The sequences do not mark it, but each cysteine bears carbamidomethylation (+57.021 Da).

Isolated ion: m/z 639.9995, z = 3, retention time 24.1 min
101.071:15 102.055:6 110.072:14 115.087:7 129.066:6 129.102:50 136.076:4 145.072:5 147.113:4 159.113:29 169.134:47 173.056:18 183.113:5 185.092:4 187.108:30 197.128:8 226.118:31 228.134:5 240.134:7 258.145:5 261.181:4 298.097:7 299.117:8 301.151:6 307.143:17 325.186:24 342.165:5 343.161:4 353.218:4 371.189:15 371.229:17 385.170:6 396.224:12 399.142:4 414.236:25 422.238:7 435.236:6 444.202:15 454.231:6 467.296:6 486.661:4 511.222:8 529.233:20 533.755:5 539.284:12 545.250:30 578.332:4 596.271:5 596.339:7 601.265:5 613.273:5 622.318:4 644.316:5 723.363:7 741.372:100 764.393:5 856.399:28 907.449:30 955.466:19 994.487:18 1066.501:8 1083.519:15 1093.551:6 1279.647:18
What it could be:
1. (+43.01)-EKLPQPVQVDPVTHCK [80%]
Fragment annotation: 101.071 -> imm Q, 102.055 -> imm E, 110.072 -> imm H, 129.102 -> y(1)-H2O, 147.113 -> y(1), 169.134 -> internal-PV-CO, 173.056 -> b(1), 197.128 -> internal-PV, 226.118 -> internal-PQ, 228.134 -> internal-VQ, 298.097 -> internal-HC, 301.151 -> b(2), 307.143 -> y(2), 325.186 -> internal-QPV, 343.161 -> internal-QVD, 371.189 -> y(6)²⁺, 396.224 -> b(3)-H2O, 399.142 -> internal-THC, 414.236 -> b(3), 422.238 -> internal-PQPV, 435.236 -> internal-PVTH, 444.202 -> y(3), 467.296 -> internal-KLPQ, 533.755 -> y(9)-NH3²⁺, 539.284 -> internal-PVQVD, 545.250 -> y(4), 622.318 -> b(5)-NH3, 644.316 -> y(5), 723.363 -> y(6)-H2O, 741.372 -> y(6), 856.399 -> y(7), 955.466 -> y(8), 1066.501 -> y(9)-NH3, 1083.519 -> y(9), 1279.647 -> y(11)

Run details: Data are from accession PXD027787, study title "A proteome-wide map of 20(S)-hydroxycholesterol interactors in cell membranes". The sample derives from Mus musculus. Biotinylated probe pulldowns from NIH3T3 cell lysates; on-bead reduction, alkylation and trypsin digestion; C18 stage-tip desalting; TMT6/TMT10 labelling or label-free; Orbitrap Eclipse with real-time search and Q Exactive HF. Experimental condition: strain: NIH3T3; material: cell lysate; extract: biotinylated 20(S)-hydroxycholesterol probe pulldown. The digestion used trypsin. How were the ions fragmented? By HCD.